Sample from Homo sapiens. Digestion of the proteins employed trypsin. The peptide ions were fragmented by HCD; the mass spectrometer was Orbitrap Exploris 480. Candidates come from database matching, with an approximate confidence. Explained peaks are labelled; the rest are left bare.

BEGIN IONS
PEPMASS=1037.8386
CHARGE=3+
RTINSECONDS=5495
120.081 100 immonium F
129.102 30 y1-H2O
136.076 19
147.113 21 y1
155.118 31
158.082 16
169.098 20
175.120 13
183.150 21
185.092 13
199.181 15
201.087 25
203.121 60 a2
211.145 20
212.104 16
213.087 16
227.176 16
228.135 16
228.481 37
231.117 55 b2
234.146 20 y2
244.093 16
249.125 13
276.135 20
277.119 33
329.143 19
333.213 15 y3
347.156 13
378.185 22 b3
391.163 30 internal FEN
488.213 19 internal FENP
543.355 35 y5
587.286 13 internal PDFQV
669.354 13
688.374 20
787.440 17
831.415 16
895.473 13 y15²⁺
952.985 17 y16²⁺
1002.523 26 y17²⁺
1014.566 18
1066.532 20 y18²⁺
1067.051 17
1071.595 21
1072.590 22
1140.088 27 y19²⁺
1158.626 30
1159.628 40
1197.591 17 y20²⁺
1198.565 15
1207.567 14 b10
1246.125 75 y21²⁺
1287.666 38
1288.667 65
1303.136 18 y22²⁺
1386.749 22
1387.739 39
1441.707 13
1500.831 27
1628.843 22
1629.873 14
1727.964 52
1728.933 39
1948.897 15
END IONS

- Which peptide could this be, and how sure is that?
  {"VMFENPDFQVDEESEEFRLLNPLVSK": 0.99}

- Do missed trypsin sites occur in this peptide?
  1: after R18.

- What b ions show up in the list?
  b2, b3 and b10.